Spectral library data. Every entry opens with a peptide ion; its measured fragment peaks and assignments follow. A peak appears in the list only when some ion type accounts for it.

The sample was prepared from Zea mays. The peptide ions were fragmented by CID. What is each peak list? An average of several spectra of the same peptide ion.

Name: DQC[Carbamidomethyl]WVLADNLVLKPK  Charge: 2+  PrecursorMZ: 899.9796
<peaks>
372.255|32 (y3)
404.117|100 (b3)
485.336|30 (y4)
590.193|69 (b4)
661.266|26 (a5)
689.263|83 (b5)
778.423|56 (y13^2+)
802.342|28 (b6)
811.533|28 (y7)
891.459|23 (parent-NH3^2+)
926.556|38 (y8)
997.590|88 (y9)
1110.674|95 (y10)
1209.743|37 (y11)
</peaks>
Confidence in the match: 99%

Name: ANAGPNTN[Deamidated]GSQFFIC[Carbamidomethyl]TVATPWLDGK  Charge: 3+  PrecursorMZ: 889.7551
<peaks>
319.155|11 (y3)
432.238|10 (y4)
512.242|9 (PWLD internal)
525.233|8 (b6)
609.255|10 (b7-NH3)
615.295|7 (y11-H2O^2+)
624.299|17 (y11^2+)
626.279|11 (b7)
680.841|8 (y12^2+)
715.367|85 (y6)
798.331|6 (b9)
816.414|68 (y7)
869.438|8 (y8-H2O)
885.360|8 (b10)
887.449|100 (y8)
986.518|34 (y9)
995.405|9 (b11-H2O)
1013.416|24 (b11)
1087.562|31 (y10)
1143.457|10 (b12-NH3)
1160.482|27 (b12)
1247.593|26 (y11)
1290.530|6 (b13-NH3)
1307.549|15 (b13)
1360.681|6 (y12)
1361.681|7 (y12 M+1)
1420.633|8 (b14)
</peaks>
Confidence in the match: 95%